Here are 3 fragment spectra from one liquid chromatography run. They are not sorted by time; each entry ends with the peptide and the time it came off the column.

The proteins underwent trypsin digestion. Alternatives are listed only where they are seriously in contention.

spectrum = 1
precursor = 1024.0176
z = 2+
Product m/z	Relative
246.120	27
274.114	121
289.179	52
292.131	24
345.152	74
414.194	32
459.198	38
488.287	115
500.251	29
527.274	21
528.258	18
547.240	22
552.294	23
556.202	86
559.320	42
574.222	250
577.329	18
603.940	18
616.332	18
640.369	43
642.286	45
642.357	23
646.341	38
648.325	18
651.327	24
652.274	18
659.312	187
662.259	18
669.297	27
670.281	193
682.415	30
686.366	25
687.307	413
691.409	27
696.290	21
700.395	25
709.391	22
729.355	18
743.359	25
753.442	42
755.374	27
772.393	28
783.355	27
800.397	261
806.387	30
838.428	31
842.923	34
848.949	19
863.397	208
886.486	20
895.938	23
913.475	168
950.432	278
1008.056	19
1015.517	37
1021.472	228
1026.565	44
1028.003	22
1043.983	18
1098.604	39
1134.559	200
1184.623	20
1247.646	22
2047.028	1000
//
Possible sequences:
1) C[+57.0215]IANDIIIIASGC[+57.0215]SAQAAAK, confident
Marked peaks:
2047.028: precursor
687.307: b(6)
950.432: y(10)
800.397: b(7)
574.222: b(5)
1021.472: y(11)
863.397: y(9)
1134.559: y(12)
670.281: b(6)-17
659.312: a(6)
913.475: b(8)
488.287: y(5)
1026.565: b(9)
559.320: y(6)
646.341: y(7)
459.198: b(4)
1015.517: precursor-17^2+
842.923: y(17)-18^2+
414.194: internal IAND
806.387: y(8)
669.297: b(6)-18
783.355: b(7)-17
1247.646: y(13)
1184.623: b(11)
tR = 65.7 min

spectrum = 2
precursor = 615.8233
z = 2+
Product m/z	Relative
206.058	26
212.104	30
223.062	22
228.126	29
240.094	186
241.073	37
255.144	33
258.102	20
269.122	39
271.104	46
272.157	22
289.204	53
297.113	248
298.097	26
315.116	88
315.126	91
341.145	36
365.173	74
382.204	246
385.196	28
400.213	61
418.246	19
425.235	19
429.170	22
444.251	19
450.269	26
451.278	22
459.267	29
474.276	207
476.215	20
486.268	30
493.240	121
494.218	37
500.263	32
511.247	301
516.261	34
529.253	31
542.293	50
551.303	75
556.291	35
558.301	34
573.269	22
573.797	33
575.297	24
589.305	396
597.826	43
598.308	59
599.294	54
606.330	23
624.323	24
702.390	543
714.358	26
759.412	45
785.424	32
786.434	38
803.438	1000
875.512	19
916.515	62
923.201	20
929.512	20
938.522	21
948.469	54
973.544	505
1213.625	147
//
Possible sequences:
1) EQGITIDWIR, confident
Marked peaks:
803.438: y(6)
702.390: y(5)
973.544: y(8)
589.305: y(4)
511.247: b(5)-18
297.113: b(3)-18
474.276: y(3)
240.094: b(2)-18
315.126: b(3)
551.303: y(9)^2+
916.515: y(7)
542.293: y(9)-18^2+
785.424: y(6)-18
529.253: b(5)
298.097: b(3)-17
624.323: b(6)-18
272.157: internal GIT
258.102: b(2)
tR = 60.9 min

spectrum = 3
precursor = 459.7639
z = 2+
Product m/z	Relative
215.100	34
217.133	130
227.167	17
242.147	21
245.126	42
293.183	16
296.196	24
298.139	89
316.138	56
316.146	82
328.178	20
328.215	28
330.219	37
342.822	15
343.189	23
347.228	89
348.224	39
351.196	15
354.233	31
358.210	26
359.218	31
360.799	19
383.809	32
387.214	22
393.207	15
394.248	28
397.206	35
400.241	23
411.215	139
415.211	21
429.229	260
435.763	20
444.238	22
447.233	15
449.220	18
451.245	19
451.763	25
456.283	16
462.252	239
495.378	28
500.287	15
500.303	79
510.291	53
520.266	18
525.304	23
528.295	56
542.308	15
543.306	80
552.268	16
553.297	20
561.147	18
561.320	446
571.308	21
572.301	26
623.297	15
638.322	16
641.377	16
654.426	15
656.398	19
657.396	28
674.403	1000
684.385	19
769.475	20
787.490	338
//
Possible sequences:
1) MLLVDTVK, confident
Marked peaks:
674.403: y(6)
561.320: y(5)
787.490: y(7)
429.229: internal LVDT
462.252: y(4)
217.133: a(2)
347.228: y(3)
298.139: internal VDT-18
316.146: internal VDT
543.306: y(5)-18
245.126: b(2)
330.219: a(3)
215.100: internal VD
394.248: y(7)^2+
358.210: b(3)
572.301: b(5)
444.238: y(4)-18
769.475: y(7)-18
656.398: y(6)-18
451.245: precursor-17^2+
tR = 36.8 min